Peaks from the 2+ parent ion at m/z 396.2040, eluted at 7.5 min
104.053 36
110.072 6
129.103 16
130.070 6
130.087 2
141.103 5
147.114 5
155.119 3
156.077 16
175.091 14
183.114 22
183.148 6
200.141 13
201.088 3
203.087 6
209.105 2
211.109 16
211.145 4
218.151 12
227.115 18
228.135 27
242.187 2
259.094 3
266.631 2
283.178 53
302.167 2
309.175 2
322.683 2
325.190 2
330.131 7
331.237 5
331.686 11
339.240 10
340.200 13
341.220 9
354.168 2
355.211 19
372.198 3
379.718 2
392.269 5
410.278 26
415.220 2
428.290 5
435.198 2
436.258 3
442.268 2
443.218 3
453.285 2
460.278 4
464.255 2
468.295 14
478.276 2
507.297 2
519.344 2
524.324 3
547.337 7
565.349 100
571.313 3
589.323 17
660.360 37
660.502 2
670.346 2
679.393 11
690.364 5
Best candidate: MAEEIAK
Chance of being right: 99%
Next best: none close
PTMs: none
Formula: C33H58N8O12S
Theoretical neutral mass: 790.3895 Da
Intensity explained: 28%
Cleavages seen: 6 of 6
Protein: Threonylcarbamoyl-AMP synthase (DEACI_0371, A0A8S0WL05)
Protein positions: 254-260
Taxon: Acididesulfobacillus acetoxydans
Neutral mass: 790.393 Da
Labelled peaks:
104.053: Imm-M
129.103: y1-H2O
130.087: y1-NH3
147.114: y1
175.091: a2
200.141: y2-H2O
203.087: b2
218.151: y2
330.131: internal AEE
331.237: y3
442.268: y4-H2O
443.218: internal AEEI
460.278: y4
571.313: y5-H2O
589.323: y5
660.360: y6
Apparently also in the isolation window: INPLKAH, 2+, precursor 396.74. Ions: y1 156.077, y2 227.115, b2 228.135, b3 325.190, y3 355.211, y4 468.295, y5 565.349, y6 679.393

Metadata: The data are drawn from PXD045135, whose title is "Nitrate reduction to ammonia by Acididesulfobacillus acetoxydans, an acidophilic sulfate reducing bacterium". Sample species: Acididesulfobacillus acetoxydans. Enzymatic digestion was performed using trypsin. The fragmentation method was HCD, and the measurements were made on Orbitrap Exploris 480.